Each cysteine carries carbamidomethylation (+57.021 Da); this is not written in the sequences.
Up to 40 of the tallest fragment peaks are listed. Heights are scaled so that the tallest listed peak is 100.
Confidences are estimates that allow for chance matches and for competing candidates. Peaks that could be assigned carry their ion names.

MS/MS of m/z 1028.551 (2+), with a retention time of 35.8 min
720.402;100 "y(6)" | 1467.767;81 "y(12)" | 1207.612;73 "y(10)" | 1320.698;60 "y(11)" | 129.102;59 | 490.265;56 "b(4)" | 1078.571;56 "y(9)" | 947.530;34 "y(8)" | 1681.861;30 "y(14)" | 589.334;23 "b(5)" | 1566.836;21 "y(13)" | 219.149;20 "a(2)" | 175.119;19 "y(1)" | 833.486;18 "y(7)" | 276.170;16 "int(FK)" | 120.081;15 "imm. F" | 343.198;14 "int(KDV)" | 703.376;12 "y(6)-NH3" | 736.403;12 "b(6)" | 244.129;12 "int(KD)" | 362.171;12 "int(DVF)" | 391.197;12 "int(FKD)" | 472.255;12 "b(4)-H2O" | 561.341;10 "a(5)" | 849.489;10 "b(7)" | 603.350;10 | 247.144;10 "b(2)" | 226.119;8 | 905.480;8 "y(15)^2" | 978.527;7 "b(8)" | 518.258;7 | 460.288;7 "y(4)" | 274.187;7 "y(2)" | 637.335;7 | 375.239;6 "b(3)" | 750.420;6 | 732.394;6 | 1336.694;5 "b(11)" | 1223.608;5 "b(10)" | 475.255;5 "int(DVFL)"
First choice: VFKDVFLEMNIPYSVVR (0.99)
Chemical formula: C97H150N22O25S
Bonds covered: 13 of 16
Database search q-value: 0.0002
Taxon: Homo sapiens
Order taken from the database: V1-F2, P12-Y13, S14-V15

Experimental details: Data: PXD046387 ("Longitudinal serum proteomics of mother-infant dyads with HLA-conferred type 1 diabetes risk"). The sample was obtained from Homo sapiens. Conditions of this sample: material: serum; clinical group: HLA-conferred type 1 diabetes risk; time: time of delivery. For digestion, trypsin was used. Acquisition details: instrument Q Exactive HF, fragmentation HCD.